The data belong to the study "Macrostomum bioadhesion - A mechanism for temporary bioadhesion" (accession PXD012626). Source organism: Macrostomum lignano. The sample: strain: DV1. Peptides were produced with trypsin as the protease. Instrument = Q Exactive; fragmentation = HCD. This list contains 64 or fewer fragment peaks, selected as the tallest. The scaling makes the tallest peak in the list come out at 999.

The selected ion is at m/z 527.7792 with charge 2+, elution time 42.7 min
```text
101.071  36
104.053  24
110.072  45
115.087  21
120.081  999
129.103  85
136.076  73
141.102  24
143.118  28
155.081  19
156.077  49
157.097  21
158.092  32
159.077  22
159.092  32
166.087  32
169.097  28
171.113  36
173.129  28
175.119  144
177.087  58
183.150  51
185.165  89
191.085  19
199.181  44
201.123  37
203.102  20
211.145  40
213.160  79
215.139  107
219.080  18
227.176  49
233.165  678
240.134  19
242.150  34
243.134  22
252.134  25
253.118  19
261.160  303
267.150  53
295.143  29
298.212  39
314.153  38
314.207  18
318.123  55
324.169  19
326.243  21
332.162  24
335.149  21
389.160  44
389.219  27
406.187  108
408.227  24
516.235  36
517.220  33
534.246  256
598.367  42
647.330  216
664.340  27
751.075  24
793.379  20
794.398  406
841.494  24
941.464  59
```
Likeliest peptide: LFFIQAC[Carbamidomethyl]R
Posterior probability: 95%
Chemical formula: C49H75N13O11S
Share of listed intensity explained: 70%
Neutral mass: 1053.544 Da
Fragment annotation: imm. Q = 101.07 | imm. F = 120.08 | y1-NH3 = 158.09 | y1 = 175.12 | a2 = 233.17 | int IQ = 242.15 | b2 = 261.16 | int FF-CO = 267.15 | int FF = 295.14 | y2-NH3 = 318.12 | y5++ = 324.17 | y2 = 335.15 | y3-NH3 = 389.16 | int FIQ = 389.22 | y3 = 406.19 | b3 = 408.23 | y4-H2O = 516.24 | y4-NH3 = 517.22 | y4 = 534.25 | y5 = 647.33 | y6 = 794.40 | y7 = 941.46